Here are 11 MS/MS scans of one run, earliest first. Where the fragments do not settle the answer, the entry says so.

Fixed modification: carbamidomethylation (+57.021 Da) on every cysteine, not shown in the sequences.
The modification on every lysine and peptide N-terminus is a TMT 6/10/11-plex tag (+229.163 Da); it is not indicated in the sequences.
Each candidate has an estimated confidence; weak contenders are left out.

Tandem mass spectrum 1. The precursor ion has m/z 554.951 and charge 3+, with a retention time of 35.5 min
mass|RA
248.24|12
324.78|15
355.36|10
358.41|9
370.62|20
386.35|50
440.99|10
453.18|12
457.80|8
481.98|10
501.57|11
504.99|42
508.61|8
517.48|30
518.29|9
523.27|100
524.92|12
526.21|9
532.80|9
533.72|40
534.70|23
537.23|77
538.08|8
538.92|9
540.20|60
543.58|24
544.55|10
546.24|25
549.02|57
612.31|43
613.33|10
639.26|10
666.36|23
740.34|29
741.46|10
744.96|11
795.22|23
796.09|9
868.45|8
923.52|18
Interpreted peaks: 537.23: y4 | 666.36: y5 | 795.22: y6 | 923.52: y7 | 526.21: y8++ | 639.26: y10++ | 386.35: b2 | 740.34: b5 | 868.45: b6 | 744.96: b11++ | 612.31: b4 or b9++ | 549.02: parent-H2O+++ | 538.08: y4 iso1 | 741.46: b5 iso1 | 796.09: y6 iso1
Ranked matches: {"GVPEQQEQ[Deamidated]PQHR": 0.90, "GVPEQQEQPQ[Deamidated]HR": 0.10}

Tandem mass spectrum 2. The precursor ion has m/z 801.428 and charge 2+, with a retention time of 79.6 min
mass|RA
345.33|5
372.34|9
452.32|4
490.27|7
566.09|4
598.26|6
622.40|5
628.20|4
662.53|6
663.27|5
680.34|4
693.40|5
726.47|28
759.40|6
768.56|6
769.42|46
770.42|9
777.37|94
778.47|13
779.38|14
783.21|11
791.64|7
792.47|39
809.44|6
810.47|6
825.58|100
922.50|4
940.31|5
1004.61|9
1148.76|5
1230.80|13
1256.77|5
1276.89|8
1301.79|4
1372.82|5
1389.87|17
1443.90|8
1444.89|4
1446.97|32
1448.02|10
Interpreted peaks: 680.34: y7 | 777.37: y8 | 1004.61: y11 | 1230.80: y13 | 1301.79: y14 | 372.34: b2 | 598.26: b4 | 726.47: b6 | 825.58: b7 | 922.50: b8 | 1148.76: b10 | 1276.89: b12 | 1389.87: b13 | 1446.97: b14 | 662.53: y7-H2O | 759.40: y8-H2O | 452.32: b3-NH3 | 1372.82: b13-NH3 | 792.47: parent-H2O++ | 778.47: y8 iso1 | 1448.02: b14 iso1
Ranked matches: {"AAPEGAVPPEGALGH": 0.99}

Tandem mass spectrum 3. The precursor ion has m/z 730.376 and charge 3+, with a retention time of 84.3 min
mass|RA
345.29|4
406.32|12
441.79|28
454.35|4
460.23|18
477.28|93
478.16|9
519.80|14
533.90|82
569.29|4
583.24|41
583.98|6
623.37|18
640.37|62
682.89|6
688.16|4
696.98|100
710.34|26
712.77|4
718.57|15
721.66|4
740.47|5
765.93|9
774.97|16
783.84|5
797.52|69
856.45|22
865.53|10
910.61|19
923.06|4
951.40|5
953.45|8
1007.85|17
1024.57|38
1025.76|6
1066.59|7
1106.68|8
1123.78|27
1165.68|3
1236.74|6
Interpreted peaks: 345.29: y3 | 460.23: y4 | 623.37: y5 | 710.34: y6 | 797.52: y7 | 910.61: y8 | 1024.57: y9 | 1123.78: y10 | 1236.74: y11 | 454.35: b2 | 406.32: b5++ | 441.79: b6++ | 953.45: b7 | 477.28: b7++ | 1066.59: b8 | 533.90: b8++ | 1165.68: b9 | 583.24: b9++ | 640.37: b10++ | 696.98: b11++ | 740.47: b12++ | 783.84: b13++ | 923.06: b15++ | 951.40: b16++ | 1007.85: b17++ | 1106.68: y10-NH3 | 688.16: b11-H2O++ | 774.97: b13-H2O++ | 856.45: b14-H2O++ | 865.53: b14++ or b6-NH3 | 1025.76: y9 iso1
Ranked matches: {"SHNQDAAIVNLSSYN[Deamidated]GIR": 0.98}

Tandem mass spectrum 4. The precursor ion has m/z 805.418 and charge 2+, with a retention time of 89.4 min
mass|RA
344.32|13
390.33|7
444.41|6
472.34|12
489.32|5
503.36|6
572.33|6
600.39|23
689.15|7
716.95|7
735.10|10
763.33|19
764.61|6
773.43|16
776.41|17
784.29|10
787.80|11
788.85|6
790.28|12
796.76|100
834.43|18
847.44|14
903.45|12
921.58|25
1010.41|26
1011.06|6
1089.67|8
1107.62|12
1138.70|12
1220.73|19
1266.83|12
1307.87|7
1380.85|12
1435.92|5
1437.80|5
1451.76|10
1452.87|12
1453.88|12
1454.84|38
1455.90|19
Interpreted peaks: 390.33: y4 | 503.36: y5 | 776.41: y7 | 847.44: y8 | 1010.41: y9 | 1138.70: y10 | 1266.83: y11 | 344.32: b1 | 472.34: b2 | 600.39: b3 | 763.33: b4 | 834.43: b5 | 921.58: b6 | 1107.62: b7 | 1220.73: b8 | 1307.87: b9 | 1435.92: b11 | 903.45: b6-H2O | 1089.67: b7-H2O | 444.41: a2 | 572.33: a3 | 796.76: parent-H2O++
Ranked matches: {"NQQYASWLSAGR": 0.99}

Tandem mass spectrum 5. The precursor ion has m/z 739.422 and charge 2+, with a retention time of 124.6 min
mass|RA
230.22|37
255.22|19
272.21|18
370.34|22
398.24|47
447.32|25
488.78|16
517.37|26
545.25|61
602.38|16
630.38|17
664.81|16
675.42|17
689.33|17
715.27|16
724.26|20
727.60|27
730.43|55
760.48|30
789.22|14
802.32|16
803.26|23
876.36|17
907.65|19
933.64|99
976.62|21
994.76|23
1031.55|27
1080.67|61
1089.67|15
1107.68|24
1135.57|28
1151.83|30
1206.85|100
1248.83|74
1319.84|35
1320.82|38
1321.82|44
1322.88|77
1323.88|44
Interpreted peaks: 272.21: y2 | 876.36: y8 | 933.64: y9 | 1080.67: y10 | 1151.83: y11 | 398.24: b2 | 545.25: b3 | 602.38: b4 | 689.33: b5 | 760.48: b6 | 907.65: b7 | 994.76: b8 | 1107.68: b9 | 1206.85: b10 | 255.22: y2-NH3 | 976.62: b8-H2O | 1089.67: b9-H2O | 370.34: a2 | 517.37: a3 | 730.43: parent-H2O++
Ranked matches: {"PAFGSAFSLVPR": 0.99}

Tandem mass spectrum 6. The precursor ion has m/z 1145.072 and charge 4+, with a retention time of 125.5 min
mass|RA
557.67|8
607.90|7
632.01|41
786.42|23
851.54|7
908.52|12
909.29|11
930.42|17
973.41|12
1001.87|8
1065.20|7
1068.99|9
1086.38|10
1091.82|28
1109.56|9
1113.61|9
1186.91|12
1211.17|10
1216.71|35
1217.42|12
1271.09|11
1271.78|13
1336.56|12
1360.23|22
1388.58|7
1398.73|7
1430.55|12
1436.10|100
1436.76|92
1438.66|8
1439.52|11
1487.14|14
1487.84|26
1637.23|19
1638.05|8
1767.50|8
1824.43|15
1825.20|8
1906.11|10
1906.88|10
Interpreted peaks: 930.42: y8 | 1438.66: y25++ | 1001.87: b6 | 557.67: b7++ | 786.42: b12++ | 908.52: b14++ | 1186.91: b19++ | 1487.14: b24++ | 1637.23: b27++ | 1091.82: b27+++ | 1216.71: b30+++ | 1436.10: b36+++ | 973.41: b15++ or a6
Ranked matches: {"RYPQVQIVGVSDEDEATVRPFVEQQGDQMDYPVAIDPR via the M+1 peak": 0.60, "RYPQVQIVGVSDEDEATVRPFVEQ[Deamidated]QGDQMDYPVAIDPR": 0.10, "RYPQ[Deamidated]VQIVGVSDEDEATVRPFVEQQGDQMDYPVAIDPR": 0.05, "RYPQVQ[Deamidated]IVGVSDEDEATVRPFVEQQGDQMDYPVAIDPR": 0.05}

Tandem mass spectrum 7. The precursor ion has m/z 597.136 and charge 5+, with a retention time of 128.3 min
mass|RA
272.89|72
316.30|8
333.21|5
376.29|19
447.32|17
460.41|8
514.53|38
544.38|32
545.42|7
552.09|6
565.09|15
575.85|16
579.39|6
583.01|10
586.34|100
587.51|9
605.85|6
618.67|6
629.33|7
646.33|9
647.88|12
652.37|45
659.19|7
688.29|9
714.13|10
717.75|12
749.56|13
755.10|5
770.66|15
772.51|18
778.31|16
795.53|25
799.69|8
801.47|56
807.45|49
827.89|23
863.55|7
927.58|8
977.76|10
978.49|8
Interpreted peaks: 376.29: y1 | 447.32: y2 | 544.38: y3 | 272.89: y3++ | 316.30: y4++ | 514.53: y8++ | 565.09: y9++ | 778.31: y14++ | 688.29: y18+++ | 807.45: b5 | 799.69: b12++ | 827.89: b13++ | 863.55: b14++ | 927.58: b15++ | 978.49: b16++
Ranked matches: {"DVTN[Deamidated]FLLEHQLGGAQTPVLSSPAK": 0.70, "DVTNFLLEHQLGGAQTPVLSSPAK via the M+1 peak": 0.15, "DVTNFLLEHQ[Deamidated]LGGAQTPVLSSPAK": 0.05}

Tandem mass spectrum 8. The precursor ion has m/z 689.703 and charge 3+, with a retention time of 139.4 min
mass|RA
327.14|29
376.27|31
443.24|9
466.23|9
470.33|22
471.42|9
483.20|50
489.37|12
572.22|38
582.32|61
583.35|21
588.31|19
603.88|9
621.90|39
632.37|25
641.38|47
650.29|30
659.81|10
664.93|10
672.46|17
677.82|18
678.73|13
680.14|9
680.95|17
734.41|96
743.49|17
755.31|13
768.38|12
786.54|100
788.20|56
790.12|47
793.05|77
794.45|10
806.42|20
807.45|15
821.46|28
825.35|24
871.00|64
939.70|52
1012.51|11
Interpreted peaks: 327.14: y3 | 483.20: y5 | 582.32: y6 | 768.38: y8 | 825.35: y9 | 641.38: y13++ | 588.31: b3 | 786.54: b5 | 1012.51: b7 | 621.90: b9++ | 650.29: b10++ | 743.49: b12++ | 793.05: b13++ | 821.46: b14++ | 871.00: b15++ | 939.70: b16++ | 466.23: y5-NH3 | 632.37: y13-H2O++ | 734.41: b12-H2O++ | 583.35: y6 iso1
Ranked matches: {"NMIVVPEMVGSVVGVHNG": 0.99}

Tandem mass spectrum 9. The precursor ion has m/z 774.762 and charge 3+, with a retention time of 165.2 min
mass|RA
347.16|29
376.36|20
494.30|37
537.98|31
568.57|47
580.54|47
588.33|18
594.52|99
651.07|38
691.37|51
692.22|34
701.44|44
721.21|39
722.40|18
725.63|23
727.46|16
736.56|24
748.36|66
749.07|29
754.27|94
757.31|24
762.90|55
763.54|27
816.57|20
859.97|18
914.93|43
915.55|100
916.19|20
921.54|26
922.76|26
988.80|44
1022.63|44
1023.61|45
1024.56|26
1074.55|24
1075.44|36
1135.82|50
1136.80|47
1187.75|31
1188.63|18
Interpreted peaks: 347.16: y3 | 494.30: y4 | 721.21: y6 | 921.54: y8 | 1022.63: y9 | 1135.82: y10 | 568.57: y10++ | 816.57: y16++ | 691.37: b4 | 748.36: b5 | 1187.75: b10 | 594.52: b10++ | 651.07: b11++ | 701.44: b12++ | 914.93: b16++ | 988.80: b17++ | 1074.55: b9 or b19++ | 722.40: y6 iso1 | 1188.63: b10 iso1
Ranked matches: {"QYGLGPN[Deamidated]GGILTSLNLFATR": 0.80, "Q[Deamidated]YGLGPNGGILTSLNLFATR": 0.05}

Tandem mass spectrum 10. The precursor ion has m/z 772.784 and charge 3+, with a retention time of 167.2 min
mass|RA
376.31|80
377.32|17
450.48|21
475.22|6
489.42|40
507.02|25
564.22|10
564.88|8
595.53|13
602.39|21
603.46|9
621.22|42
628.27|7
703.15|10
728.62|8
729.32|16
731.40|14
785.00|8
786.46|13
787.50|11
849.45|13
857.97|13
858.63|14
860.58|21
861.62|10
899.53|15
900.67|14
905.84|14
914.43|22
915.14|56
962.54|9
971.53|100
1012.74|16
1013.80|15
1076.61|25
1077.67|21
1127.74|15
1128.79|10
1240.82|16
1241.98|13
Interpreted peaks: 376.31: y1 | 489.42: y2 | 602.39: y3 | 731.40: y4 | 860.58: y5 | 1076.61: y7 | 595.53: y8++ | 628.27: b4 | 786.46: b6 | 899.53: b7 | 450.48: b7++ | 1012.74: b8 | 507.02: b8++ | 1127.74: b9 | 564.22: b9++ | 1240.82: b10 | 621.22: b10++ | 729.32: b12++ | 857.97: b14++ | 914.43: b15++ | 971.53: b16++ | 377.32: y1 iso1 | 603.46: y3 iso1 | 861.62: y5 iso1 | 1077.67: y7 iso1 | 1128.79: b9 iso1 | 1241.98: b10 iso1
Ranked matches: {"GVELSALLDLN[Deamidated]TEELIK": 0.65}

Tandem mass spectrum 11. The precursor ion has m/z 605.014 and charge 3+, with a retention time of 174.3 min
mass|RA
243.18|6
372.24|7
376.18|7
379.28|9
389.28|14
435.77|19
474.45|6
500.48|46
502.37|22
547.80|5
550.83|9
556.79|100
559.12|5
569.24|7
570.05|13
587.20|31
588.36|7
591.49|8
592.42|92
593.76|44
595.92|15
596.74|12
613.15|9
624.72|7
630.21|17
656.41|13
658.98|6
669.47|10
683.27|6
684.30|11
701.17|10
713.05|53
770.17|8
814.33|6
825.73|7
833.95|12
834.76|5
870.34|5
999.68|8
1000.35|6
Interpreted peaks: 389.28: y3 | 502.37: y4 | 379.28: b5++ | 999.68: b7 | 500.48: b7++ | 556.79: b8++ | 592.42: b9++ | 656.41: b10++ | 713.05: b11++ | 770.17: b12++ | 833.95: b13++ | 372.24: y3-NH3
Ranked matches: {"SLVEVLELAQLNQQ": 0.90}

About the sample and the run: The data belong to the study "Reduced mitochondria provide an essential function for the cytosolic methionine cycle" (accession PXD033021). Sample: Paratrimastix pyriformis. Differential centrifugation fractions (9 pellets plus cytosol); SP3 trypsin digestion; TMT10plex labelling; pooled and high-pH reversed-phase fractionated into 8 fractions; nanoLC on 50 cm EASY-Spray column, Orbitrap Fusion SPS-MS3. The peptides result from digestion with trypsin. Fragmentation was carried out by CID, with Orbitrap Fusion as the instrument. Fragments were measured at unit resolution, so match them within 0.5 m/z.